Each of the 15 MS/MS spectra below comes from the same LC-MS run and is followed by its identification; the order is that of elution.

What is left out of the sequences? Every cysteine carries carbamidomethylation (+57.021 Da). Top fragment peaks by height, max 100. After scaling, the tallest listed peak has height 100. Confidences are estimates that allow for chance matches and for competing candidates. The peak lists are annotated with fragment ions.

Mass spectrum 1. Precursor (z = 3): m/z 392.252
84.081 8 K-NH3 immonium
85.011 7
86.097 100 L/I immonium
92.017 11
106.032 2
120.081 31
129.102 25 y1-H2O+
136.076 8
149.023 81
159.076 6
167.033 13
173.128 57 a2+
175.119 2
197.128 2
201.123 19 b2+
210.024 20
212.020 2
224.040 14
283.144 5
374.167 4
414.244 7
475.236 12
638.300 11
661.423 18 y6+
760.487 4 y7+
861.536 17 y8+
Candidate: LSITVTTALKK
Confidence in the match: 90%

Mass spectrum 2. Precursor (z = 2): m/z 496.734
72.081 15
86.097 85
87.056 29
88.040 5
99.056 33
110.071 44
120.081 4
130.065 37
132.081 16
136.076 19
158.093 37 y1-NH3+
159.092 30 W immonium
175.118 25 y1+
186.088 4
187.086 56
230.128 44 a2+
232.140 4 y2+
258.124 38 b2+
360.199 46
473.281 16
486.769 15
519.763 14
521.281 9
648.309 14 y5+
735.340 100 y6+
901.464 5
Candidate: AWSTWEGR
Confidence in the match: 98%

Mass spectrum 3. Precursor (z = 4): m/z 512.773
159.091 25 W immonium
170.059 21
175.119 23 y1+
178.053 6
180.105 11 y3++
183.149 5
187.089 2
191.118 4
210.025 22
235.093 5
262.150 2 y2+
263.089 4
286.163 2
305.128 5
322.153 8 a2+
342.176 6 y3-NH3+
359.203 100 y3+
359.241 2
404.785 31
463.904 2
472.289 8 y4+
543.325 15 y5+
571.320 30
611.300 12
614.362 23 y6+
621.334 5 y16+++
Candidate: WYDAFQKREPIAAIPSR
Confidence in the match: 90%

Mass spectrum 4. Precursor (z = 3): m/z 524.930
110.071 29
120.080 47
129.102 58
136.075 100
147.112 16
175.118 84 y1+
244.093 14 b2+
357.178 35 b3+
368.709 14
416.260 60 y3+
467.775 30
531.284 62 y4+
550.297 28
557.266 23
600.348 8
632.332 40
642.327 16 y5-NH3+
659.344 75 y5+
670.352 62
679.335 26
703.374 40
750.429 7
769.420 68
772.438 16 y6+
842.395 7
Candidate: NELVNACIQDLQR
Confidence in the match: 99%

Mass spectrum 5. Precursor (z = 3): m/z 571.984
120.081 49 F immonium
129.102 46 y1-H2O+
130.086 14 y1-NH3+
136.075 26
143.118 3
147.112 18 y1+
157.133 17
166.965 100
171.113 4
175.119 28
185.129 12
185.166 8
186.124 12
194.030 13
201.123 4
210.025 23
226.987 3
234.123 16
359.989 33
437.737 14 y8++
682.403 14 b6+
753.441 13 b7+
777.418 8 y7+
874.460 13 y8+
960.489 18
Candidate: FRIPPAASPTMVEAVK
Confidence in the match: 90%

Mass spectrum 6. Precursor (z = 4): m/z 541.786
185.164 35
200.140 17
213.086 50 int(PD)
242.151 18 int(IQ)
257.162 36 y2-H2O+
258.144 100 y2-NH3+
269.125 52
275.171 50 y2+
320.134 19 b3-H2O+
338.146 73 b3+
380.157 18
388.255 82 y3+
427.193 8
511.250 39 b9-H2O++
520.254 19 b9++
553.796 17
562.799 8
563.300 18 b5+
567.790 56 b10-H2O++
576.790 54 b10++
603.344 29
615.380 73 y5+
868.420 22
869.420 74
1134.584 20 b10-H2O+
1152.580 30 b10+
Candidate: EAHPKPFMTLPDGQNLIQK
Confidence in the match: 90%

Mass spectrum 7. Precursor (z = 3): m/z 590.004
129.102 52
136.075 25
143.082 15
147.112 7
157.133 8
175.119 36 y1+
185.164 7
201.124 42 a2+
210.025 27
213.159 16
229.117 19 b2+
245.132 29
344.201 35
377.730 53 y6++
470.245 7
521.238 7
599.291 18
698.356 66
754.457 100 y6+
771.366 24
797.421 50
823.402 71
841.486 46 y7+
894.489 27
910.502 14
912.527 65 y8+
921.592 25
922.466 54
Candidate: EVIVSSGAIASPQLLQR
Confidence in the match: 90%

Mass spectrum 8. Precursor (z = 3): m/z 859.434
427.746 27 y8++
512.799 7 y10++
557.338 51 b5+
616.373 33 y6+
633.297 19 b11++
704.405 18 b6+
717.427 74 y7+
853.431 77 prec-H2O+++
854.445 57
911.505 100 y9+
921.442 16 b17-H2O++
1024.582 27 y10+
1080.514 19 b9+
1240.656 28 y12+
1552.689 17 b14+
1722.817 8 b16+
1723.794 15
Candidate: RSSIIFCSEQGASELGHTASVLAR
Confidence in the match: 90%

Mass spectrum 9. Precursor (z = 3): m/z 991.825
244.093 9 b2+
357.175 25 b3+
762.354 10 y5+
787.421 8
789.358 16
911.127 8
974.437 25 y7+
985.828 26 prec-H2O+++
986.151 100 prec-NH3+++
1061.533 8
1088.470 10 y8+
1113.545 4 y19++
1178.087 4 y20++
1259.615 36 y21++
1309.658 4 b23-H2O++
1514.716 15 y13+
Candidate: QDLVYEKEDLLISGPGKNPDYNFYR
Confidence in the match: 90%

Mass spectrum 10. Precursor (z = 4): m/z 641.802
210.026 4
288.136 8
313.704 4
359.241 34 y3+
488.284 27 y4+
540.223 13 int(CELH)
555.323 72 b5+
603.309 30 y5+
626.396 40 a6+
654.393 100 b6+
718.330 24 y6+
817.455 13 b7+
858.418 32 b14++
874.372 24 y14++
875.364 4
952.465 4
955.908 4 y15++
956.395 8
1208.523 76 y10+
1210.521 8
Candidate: VREIGVYCELHPFDMDDEAIR
Confidence in the match: 90%

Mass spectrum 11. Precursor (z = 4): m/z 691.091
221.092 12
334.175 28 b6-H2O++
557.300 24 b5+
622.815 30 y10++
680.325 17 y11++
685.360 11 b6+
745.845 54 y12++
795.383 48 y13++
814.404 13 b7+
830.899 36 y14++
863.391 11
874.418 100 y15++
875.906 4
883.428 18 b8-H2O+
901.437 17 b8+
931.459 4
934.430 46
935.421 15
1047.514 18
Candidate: SREALQESLSAVMDNEADELELRR
Confidence in the match: 90%

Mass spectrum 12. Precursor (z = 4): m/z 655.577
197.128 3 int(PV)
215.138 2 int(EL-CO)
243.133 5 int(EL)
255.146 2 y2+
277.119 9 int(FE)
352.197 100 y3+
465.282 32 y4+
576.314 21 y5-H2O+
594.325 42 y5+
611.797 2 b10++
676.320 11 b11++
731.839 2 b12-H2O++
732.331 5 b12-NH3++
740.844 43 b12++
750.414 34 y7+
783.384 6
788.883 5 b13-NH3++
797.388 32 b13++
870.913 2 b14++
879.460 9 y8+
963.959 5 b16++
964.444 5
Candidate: AIQCHNKQELEELFEGVELPVH
Confidence in the match: 99%

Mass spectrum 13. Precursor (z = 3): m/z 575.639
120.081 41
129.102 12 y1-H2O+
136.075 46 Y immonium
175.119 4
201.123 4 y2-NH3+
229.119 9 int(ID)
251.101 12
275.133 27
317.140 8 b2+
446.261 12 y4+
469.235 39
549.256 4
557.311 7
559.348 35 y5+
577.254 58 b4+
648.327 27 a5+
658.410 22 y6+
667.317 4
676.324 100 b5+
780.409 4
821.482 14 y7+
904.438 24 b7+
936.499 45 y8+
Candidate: RCPYVIDYVIDLAK
Confidence in the match: 99%

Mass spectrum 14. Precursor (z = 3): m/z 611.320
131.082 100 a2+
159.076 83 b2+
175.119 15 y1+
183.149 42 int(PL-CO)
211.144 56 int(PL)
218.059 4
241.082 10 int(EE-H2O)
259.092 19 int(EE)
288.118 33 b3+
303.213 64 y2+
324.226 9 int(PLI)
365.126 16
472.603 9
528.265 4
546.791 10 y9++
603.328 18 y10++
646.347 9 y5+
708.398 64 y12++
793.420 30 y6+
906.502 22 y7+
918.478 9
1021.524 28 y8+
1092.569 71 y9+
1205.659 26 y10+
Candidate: SAEEPLIADLFEVDKR
Confidence in the match: 99%

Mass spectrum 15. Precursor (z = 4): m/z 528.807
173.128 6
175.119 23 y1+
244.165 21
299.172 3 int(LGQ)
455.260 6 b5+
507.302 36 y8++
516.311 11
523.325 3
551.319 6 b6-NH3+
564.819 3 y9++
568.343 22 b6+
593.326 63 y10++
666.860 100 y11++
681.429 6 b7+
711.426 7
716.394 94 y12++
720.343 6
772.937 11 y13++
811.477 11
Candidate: VGLGQLIVFGDWISRPAKR
Confidence in the match: 90%

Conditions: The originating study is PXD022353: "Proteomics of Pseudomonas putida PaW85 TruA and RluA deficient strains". In terms of species, the sample is from Pseudomonas putida KT2440. The sample: strain: PaW85 (KT2440 isogenic); material: whole cells; genotype: truA deletion; medium: M9 glucose + casamino acids; time: mid-log phase. Proteins were proteolysed with trypsin. Acquisition was done on LTQ Orbitrap XL.